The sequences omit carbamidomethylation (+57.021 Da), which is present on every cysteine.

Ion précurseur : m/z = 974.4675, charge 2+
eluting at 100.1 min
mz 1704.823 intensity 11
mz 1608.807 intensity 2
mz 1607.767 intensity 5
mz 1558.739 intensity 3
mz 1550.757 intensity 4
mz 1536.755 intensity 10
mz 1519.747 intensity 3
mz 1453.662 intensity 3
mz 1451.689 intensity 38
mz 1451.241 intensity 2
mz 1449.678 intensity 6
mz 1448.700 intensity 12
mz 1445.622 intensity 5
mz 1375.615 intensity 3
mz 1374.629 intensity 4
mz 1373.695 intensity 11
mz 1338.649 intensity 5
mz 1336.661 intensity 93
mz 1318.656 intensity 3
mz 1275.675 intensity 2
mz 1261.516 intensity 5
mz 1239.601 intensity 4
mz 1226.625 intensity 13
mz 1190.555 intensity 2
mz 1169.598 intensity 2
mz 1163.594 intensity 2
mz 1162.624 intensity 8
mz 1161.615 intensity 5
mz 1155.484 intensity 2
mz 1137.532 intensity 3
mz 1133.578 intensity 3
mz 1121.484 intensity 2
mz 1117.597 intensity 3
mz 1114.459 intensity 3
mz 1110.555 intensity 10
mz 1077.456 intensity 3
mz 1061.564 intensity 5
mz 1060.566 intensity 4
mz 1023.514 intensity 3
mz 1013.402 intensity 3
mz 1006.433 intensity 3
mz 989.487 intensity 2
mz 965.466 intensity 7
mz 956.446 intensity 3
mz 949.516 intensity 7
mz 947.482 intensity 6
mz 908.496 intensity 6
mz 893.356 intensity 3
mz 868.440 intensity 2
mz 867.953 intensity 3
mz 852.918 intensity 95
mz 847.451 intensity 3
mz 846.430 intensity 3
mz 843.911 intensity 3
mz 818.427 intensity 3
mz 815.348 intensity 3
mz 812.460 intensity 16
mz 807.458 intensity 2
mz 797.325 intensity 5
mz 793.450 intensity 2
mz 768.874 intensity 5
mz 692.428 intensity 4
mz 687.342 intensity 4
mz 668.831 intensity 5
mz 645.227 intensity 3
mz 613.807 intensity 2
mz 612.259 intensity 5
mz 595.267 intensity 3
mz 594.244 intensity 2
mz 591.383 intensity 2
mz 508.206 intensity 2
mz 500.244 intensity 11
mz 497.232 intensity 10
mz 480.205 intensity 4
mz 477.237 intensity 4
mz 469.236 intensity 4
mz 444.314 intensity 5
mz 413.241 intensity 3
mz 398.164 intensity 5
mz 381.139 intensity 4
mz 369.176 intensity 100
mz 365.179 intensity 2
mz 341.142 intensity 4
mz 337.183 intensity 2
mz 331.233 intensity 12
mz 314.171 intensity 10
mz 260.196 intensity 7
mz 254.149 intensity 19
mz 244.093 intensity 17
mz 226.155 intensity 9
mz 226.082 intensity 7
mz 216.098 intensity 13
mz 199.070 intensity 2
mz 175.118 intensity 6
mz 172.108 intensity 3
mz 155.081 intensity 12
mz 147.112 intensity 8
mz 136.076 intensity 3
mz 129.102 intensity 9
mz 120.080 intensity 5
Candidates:
1) NEPGVDPESDTDTFIALK [99%]
Precursor mass error: +4.9 ppm | Matched intensity: 66% | Backbone bonds with an ion: 16 of 17 | Measured neutral mass: 1946.920 Da | Order not shown by the fragments: N1-E2
Assigned peaks: 120.08 [imm. F], 129.10 [y1-H2O], 147.11 [y1], 155.08 [int. PG], 216.10 [a2], 226.08 [b2-H2O], 244.09 [b2], 254.15 [int. PGV], 260.20 [y2], 331.23 [y3], 341.14 [b3], 369.18 [int. PGVD], 381.14 [b4-NH3], 398.16 [b4], 444.31 [y4], 469.24 [a5], 480.21 [b5-NH3], 497.23 [b5], 591.38 [y5], 594.24 [b6-H2O], 595.27 [int. PGVDPE], 612.26 [b6], 668.83 [y12^2], 692.43 [y6], 807.46 [y7], 843.91 [y16-H2O^2], 852.92 [y16^2], 908.50 [y8], 965.47 [prec-H2O^2], 1023.51 [y9], 1110.56 [y10], 1239.60 [y11], 1318.66 [y12-H2O], 1336.66 [y12], 1451.69 [y13], 1550.76 [y14], 1607.77 [y15], 1704.82 [y16]
Probably mixed in: VDVVYFGGYHPEGGLLAR [z=2] - 175.12 [y1], 314.17 [b3], 812.46 [y8], 949.52 [y9], 1137.53 [b10], 1169.60 [y11], 1226.63 [y12], 1373.70 [y13], 1536.76 [y14]

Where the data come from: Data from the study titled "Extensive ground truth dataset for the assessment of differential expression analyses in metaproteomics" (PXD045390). The enzyme used for digestion was trypsin. MS instrument: Orbitrap Exploris 480 | fragmentation: HCD.